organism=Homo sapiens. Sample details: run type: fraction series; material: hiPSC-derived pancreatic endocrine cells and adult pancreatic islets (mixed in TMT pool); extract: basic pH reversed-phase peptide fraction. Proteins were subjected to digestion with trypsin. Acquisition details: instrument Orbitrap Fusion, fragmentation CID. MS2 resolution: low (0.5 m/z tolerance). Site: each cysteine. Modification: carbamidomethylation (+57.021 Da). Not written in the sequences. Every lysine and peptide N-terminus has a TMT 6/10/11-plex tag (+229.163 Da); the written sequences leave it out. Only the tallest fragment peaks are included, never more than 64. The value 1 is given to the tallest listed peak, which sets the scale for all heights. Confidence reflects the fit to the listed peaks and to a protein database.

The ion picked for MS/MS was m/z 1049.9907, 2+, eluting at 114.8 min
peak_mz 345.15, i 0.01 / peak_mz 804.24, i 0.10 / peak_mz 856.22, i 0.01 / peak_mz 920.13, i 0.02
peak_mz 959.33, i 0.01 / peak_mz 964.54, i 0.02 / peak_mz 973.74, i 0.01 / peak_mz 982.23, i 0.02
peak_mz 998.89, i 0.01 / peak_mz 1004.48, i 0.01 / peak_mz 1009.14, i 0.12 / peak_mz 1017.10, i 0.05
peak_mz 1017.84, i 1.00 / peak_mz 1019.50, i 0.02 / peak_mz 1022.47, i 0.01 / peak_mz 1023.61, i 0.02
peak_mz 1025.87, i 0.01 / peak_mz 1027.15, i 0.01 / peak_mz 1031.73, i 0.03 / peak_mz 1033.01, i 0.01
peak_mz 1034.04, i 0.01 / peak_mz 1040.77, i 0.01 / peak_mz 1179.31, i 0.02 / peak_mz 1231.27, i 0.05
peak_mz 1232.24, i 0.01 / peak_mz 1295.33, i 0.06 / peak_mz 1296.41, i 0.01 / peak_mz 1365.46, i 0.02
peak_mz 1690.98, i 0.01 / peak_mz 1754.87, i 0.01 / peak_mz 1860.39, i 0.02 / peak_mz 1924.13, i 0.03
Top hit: DM[+15.9949]NQGELFDCALLGDR (0.90)
Chemical formula: C84[13C]4H140N23[15N]O31S2 | Precursor error: +0.3 ppm | From protein: Deubiquitinating protein VCPIP1 (VCPIP1, Q96JH7) | Protein positions: 151-166 | Species: Homo sapiens | Measured neutral mass: 2097.967 Da
Peak assignments:
| m/z | ion |
|---|---|
| 804.24 | y7 |
| 1295.33 | b9 |
| 1296.41 | b9 iso1 |